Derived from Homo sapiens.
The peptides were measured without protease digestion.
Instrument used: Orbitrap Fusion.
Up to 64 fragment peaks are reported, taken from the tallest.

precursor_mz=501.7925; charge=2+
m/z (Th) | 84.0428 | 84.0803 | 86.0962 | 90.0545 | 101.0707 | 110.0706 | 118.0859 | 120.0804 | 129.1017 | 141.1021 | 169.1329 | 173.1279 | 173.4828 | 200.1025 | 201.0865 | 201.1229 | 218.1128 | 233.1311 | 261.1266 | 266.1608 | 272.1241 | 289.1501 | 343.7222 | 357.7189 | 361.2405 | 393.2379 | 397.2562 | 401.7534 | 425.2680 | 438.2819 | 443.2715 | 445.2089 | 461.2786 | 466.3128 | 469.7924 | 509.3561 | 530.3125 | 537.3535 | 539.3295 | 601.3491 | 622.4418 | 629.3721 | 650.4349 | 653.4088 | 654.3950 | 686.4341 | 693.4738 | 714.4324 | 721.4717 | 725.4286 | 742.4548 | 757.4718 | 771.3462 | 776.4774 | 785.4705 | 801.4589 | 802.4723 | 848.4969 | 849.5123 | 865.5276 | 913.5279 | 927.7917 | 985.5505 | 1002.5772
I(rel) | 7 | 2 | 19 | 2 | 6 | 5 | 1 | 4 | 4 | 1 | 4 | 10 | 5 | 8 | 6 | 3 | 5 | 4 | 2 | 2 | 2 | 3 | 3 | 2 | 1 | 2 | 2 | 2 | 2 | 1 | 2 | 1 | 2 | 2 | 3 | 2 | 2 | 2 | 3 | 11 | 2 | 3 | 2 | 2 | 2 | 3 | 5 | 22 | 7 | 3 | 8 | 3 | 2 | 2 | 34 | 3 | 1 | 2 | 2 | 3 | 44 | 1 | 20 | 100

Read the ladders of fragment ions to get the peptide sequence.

Taking the precursor at m/z 501.7925 with its charge of 2+, we get a neutral mass of 1001.570 Da.

The y-ion series, read from the C-terminus, with a start of 19.018 (water plus a proton):
y1 90.0545: +71.0367 = A
y2 218.1128: +128.0583 = Q
y3 289.1501: +71.0373 = A
y? 629.3721: +340.2220 = residues not identified by this step
y? 742.4548: +113.0827 = L/I
Subtracting the last y ion from MH+: 260.12 = a gap, perhaps L/I + M(+15.99), or P + Y

The b ions, taken from the N-terminus, build up from a proton (1.007):
b2 261.1266: +260.1193 = a gap, perhaps L/I + M(+15.99), or P + Y
b4 530.3125: +269.1859 = a gap, perhaps L/I + R
b5 601.3491: +71.0366 = A
b6 714.4324: +113.0833 = L/I
b7 785.4705: +71.0381 = A
b8 913.5279: +128.0574 = Q
Spacing between the final b ion and MH+ minus water: 71.04 = A

b 530.3125 plus y 629.3721 differs from the neutral mass plus two protons by 156.10 = R

From these steps alone: [gap 260.1193]LRALAQA. Mass does not tell L from I, so L stands for either.

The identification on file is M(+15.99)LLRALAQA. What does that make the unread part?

260.1193: M(+15.99)L, 260.119 by calculation
The whole peptide comes to 1001.569 Da, against 1001.570 measured.

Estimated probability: 99%
Labelled peaks: 86.10 imm. L/I, 90.05 y1, 101.07 imm. Q, 200.10 y2-18, 201.09 y2-17, 218.11 y2, 233.13 a2, 261.13 b2, 272.12 y3-17, 289.15 y3, 357.72 b6^2+, 393.24 b7^2+, 466.31 b4-64, 469.79 p-64^2+, 530.31 b4, 537.35 b5-64, 601.35 b5, 629.37 y6, 650.43 b6-64, 686.43 a6, 714.43 b6, 721.47 b7-64, 725.43 y7-17, 742.45 y7, 757.47 a7, 785.47 b7, 913.53 b8, 1002.58 p